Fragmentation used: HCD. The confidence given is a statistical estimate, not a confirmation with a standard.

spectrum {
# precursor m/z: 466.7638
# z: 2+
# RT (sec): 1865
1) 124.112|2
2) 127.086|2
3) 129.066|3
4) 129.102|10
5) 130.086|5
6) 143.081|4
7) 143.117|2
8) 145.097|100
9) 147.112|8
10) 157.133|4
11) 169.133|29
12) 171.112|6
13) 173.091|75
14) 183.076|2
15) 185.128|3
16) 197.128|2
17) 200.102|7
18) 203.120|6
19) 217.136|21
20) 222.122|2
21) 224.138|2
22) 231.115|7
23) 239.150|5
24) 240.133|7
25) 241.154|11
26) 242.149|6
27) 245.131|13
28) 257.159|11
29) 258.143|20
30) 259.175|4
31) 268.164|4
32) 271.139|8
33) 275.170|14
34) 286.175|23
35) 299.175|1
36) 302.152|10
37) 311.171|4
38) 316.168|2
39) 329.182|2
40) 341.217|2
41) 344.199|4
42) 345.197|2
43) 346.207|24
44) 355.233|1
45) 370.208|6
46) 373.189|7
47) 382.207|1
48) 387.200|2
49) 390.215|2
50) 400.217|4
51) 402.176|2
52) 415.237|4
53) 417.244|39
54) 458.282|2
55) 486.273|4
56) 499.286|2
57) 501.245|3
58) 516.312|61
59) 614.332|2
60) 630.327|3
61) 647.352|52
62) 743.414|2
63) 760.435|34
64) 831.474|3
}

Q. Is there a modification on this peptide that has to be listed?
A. The answer is no.

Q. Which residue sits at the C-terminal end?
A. Lysine, written K.

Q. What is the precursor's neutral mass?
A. (m/z − 1.00728) × 2 = 931.513 Da.

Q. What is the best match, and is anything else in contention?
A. {"TALMVAAQK": 0.99}

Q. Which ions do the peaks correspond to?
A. [(129.102, "y1-H2O"), (130.086, "y1-NH3"), (143.081, "internal-AA"), (143.117, "internal-VA-CO"), (145.097, "a2"), (147.112, "y1"), (157.133, "internal-AL-CO"), (171.112, "internal-VA"), (173.091, "b2"), (185.128, "internal-AL"), (200.102, "internal-AQ"), (203.120, "internal-MV-CO"), (217.136, "internal-LM-CO"), (231.115, "internal-MV"), (242.149, "internal-VAA"), (245.131, "internal-LM"), (257.159, "y2-H2O"), (258.143, "y2-NH3"), (268.164, "b3-H2O"), (271.139, "internal-AAQ"), (275.170, "y2"), (286.175, "b3"), (302.152, "internal-MVA"), (316.168, "internal-ALM"), (329.182, "y3-NH3"), (344.199, "internal-LMV"), (346.207, "y3"), (370.208, "internal-VAAQ"), (373.189, "internal-MVAA"), (400.217, "y4-NH3"), (415.237, "internal-ALMV"), (417.244, "y4"), (499.286, "y5-NH3"), (516.312, "y5"), (630.327, "y6-NH3"), (647.352, "y6"), (743.414, "y7-NH3"), (760.435, "y7"), (831.474, "y8")]

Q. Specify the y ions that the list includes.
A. y1, y2, y3, y4, y5, y6, y7 and y8.

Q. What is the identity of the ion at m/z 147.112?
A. The ion observed at m/z 147.112 is y1. It represents the last residue (K), charge 1+.